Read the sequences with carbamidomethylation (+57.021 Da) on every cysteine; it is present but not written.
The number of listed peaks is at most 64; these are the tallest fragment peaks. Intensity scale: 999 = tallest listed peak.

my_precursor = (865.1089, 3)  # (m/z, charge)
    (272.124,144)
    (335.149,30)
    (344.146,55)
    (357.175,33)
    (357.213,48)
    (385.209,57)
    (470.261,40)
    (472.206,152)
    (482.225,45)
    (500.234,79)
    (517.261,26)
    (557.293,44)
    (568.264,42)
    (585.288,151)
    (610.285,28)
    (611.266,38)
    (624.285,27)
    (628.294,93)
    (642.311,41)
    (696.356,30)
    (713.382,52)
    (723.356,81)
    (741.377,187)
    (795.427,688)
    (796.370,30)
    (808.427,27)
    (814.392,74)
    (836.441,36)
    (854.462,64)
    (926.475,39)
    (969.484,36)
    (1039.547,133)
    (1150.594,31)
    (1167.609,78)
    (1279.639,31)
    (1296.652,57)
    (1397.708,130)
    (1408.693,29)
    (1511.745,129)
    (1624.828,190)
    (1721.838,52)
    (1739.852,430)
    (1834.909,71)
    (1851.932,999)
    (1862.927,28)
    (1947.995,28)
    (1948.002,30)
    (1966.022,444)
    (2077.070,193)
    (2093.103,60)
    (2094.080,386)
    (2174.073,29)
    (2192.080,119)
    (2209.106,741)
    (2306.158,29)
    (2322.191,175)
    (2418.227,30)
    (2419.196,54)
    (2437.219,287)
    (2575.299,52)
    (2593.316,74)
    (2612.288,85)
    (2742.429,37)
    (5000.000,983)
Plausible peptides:
  GVDLDQLLDLNTEQLMPLLHCR (98%)
Formula: C111H185N31O36S2 | Mass error: +0.3 ppm | Order not fixed by the main ion series: G1-V2, P17-L18
Ion assignments:
335.149	y2
472.206	y3
585.288	y4
795.427	y6
926.475	y7
1039.547	y8
1167.609	y9
1296.652	y10
1397.708	y11
1511.745	y12
1624.828	y13
1739.852	y14
1966.022	y16
2094.080	y17
2209.106	y18
2322.191	y19
2437.219	y20
272.124	b3
385.209	b4
500.234	b5
628.294	b6
741.377	b7
854.462	b8
969.484	b9
2419.196	b21
568.264	y4-NH3
1150.594	y9-NH3
1721.838	y14-H2O
1948.002	y16-H2O
2077.070	y17-NH3
2192.080	y18-NH3
482.225	b5-H2O
610.285	b6-H2O
611.266	b6-NH3
1279.639	b12-H2O
1408.693	b13-H2O
357.213	a4
713.382	a7
2593.316	p
344.146	internal DLD
357.175	internal LDQ
470.261	internal LDQL

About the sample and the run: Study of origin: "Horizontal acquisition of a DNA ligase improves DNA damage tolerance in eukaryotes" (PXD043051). The sample under study is from Adineta vaga. Conditions of this sample: material: whole animal soluble protein extract. Proteins were digested with trypsin. What were the spectra measured on? timsTOF Pro.